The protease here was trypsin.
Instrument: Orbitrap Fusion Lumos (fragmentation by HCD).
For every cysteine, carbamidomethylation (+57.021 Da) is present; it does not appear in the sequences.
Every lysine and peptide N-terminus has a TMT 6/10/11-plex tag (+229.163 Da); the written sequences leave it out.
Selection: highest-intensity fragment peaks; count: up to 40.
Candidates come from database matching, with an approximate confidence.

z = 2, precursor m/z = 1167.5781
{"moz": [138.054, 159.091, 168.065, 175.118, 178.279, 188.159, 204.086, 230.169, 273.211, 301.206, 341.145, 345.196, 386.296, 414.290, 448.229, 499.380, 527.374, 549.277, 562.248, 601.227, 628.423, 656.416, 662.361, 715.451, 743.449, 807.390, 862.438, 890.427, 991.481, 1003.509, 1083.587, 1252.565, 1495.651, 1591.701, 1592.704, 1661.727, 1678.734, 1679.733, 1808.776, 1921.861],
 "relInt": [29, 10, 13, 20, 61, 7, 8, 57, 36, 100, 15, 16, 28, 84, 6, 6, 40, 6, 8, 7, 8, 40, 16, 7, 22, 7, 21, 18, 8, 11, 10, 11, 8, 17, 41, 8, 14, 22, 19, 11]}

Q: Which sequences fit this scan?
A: {"AIIESPGGEMEEAELTSWR": 0.99}

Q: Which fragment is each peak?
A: 175.118 -> y_1, 448.229 -> y_3, 549.277 -> y_4, 662.361 -> y_5, 862.438 -> y_7, 991.481 -> y_8, 1591.701 -> y_14, 1678.734 -> y_15, 301.206 -> b_1, 414.290 -> b_2, 527.374 -> b_3, 656.416 -> b_4, 743.449 -> b_5, 1083.587 -> b_9, 273.211 -> a_1, 386.296 -> a_2, 499.380 -> a_3, 628.423 -> a_4, 715.451 -> a_5, 341.145 -> internal-PGGE, 601.227 -> internal-PGGEME, 159.091 -> immonium W, 230.169 -> tag ion, 1679.733 -> y_15 13C

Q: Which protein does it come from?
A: C4a anaphylatoxin (LOC481722, A0A8P0PB17, Canis lupus), residues 495 to 513 (shared; other genes: 1).

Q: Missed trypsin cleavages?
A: None were missed.